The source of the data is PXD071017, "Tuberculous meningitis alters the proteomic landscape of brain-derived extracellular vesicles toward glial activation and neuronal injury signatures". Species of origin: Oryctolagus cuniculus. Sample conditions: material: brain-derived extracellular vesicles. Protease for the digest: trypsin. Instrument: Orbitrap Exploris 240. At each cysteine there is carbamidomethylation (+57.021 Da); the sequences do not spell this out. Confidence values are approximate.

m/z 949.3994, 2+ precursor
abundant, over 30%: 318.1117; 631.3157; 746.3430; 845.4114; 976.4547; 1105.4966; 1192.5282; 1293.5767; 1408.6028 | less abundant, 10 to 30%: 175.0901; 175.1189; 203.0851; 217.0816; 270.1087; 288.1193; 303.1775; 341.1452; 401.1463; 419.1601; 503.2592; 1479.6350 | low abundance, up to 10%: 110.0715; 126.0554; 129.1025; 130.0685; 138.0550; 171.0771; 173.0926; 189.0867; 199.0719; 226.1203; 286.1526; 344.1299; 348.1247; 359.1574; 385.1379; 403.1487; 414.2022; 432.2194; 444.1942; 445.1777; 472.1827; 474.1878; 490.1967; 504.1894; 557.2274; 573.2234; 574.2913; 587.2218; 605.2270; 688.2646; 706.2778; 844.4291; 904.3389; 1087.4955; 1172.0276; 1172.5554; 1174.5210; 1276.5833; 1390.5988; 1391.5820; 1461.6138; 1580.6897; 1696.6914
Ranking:
- MADTADTSEMVN[Deamidated]GAAEQR (99%)
Modifications: deamidation on N12; Calculated mass: 1896.7830 Da; Mass error: +0.7 ppm; Species: Oryctolagus cuniculus; Neutral mass: 1896.784 Da
Ion assignments: 175.1189: y1; 303.1775: y2; 432.2194: y3; 503.2592: y4; 574.2913: y5; 631.3157: y6; 746.3430: y7; 845.4114: y8; 976.4547: y9; 1105.4966: y10; 1192.5282: y11; 1293.5767: y12; 1408.6028: y13; 1479.6350: y14; 1580.6897: y15; 203.0851: b2; 318.1117: b3; 419.1601: b4; 490.1967: b5; 605.2270: b6; 706.2778: b7; 286.1526: y2-NH3; 1174.5210: y11-H2O; 1390.5988: y13-H2O; 1391.5820: y13-NH3; 401.1463: b4-H2O; 472.1827: b5-H2O; 688.2646: b7-H2O; 904.3389: b9-H2O; 175.0901: a2; 171.0771: int. TS-H2O; 173.0926: int. TA; 189.0867: int. TS; 199.0719: int. DT-H2O; 217.0816: int. DT; 270.1087: int. ADT-H2O; 288.1193: int. ADT; 348.1247: int. SEM; 359.1574: int. ADTA; 403.1487: int. DTAD